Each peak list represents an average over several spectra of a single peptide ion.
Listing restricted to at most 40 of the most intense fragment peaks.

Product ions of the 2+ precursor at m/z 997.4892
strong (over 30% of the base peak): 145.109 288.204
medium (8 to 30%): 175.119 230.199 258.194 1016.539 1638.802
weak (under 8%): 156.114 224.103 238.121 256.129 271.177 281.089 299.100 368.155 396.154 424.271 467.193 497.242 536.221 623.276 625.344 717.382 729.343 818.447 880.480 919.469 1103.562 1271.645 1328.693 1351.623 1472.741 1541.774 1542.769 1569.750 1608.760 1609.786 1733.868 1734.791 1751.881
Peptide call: [+144.1021]-LPS[+79.9663]GSGPASPTTGSAVDIR
Certainty: strong
Next best: none close
Elemental formula: C78[13C]3H137N23[15N]O32P
Bond coverage: 11 of 18
Interpreted peaks: 145.109 cleaved tag | 175.119 y1 | 230.199 a1 | 238.121 PAS-H2O internal | 256.129 PAS internal | 258.194 b1 | 271.177 y2-NH3 | 288.204 y2 | 424.271 b3-H3PO4 | 625.344 b6-H3PO4 | 717.382 y7 | 818.447 y8 | 880.480 b9-H3PO4 | 919.469 y9 | 1016.539 y10 | 1103.562 y11 | 1271.645 y13 | 1328.693 y14 | 1472.741 y16 | 1541.774 y17-H3PO4 | 1542.769 y17-H3PO4 13C | 1608.760 b17-H3PO4 | 1609.786 b17-H3PO4 13C | 1638.802 y18-H3PO4

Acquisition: The sample material stems from Mus musculus. Fragmentation = HCD.